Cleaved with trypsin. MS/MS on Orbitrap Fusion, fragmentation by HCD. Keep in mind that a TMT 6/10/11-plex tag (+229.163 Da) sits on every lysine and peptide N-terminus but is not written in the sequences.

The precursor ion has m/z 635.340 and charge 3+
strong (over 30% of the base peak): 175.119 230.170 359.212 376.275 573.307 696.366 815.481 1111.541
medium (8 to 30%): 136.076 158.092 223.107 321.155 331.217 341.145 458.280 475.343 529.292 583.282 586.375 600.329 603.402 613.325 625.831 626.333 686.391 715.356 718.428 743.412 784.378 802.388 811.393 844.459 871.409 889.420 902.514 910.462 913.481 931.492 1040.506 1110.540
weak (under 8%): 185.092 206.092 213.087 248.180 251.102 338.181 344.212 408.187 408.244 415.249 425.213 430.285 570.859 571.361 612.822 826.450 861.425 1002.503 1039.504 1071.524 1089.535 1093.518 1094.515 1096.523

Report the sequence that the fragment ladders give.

The precursor at m/z 635.340 with charge 3+ has a neutral mass of 1902.998 Da.

Beginning at water plus a proton (19.018), read the y ions from the C-terminus:
y1 376.275: +357.257 = K(+229.16)
y2 475.343: +99.068 = V
y3 603.402: +128.059 = Q
y4 718.428: +115.026 = D
y5 815.481: +97.053 = P
y6 902.514: +87.033 = S
Going from the last y ion to the whole peptide (MH+): 1001.49 = an open gap

The b-ion series, read from the N-terminus, with a start of 1.007 (one proton):
b1 344.212: +343.205 = N with the terminal +229.16
b2 415.249: +71.037 = A
b3 529.292: +114.043 = N
b4 600.329: +71.037 = A
b5 715.356: +115.027 = D
b6 802.388: +87.032 = S
b7 889.420: +87.032 = S
b8 1002.503: +113.083 = L/I
b9 1089.535: +87.032 = S

The peptide NANADSSLSPDQVK is the match, with a theoretical mass of 1903.005 Da. The mass differences alone cannot distinguish L from I.

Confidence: confident
Interpreted peaks: 376.28 -> y1, 475.34 -> y2, 603.40 -> y3, 718.43 -> y4, 815.48 -> y5, 408.24 -> y5^2+, 902.51 -> y6, 344.21 -> b1, 415.25 -> b2, 529.29 -> b3, 600.33 -> b4, 715.36 -> b5, 802.39 -> b6, 889.42 -> b7, 1002.50 -> b8, 1089.54 -> b9, 586.38 -> y3-NH3, 784.38 -> b6-H2O, 871.41 -> b7-H2O, 1071.52 -> b9-H2O, 861.43 -> a7, 341.15 -> PDQ internal, 230.17 -> whole tag
Probably co-isolated: EVDIGTSYR/2 at m/z 634.84, with 175.12 -> y1, 338.18 -> y2, 425.21 -> y3, 458.28 -> b2, 573.31 -> b3, 583.28 -> y5, 686.39 -> b4, 696.37 -> y6, 743.41 -> b5, 811.39 -> y7, 844.46 -> b6, 910.46 -> y8, 931.49 -> b7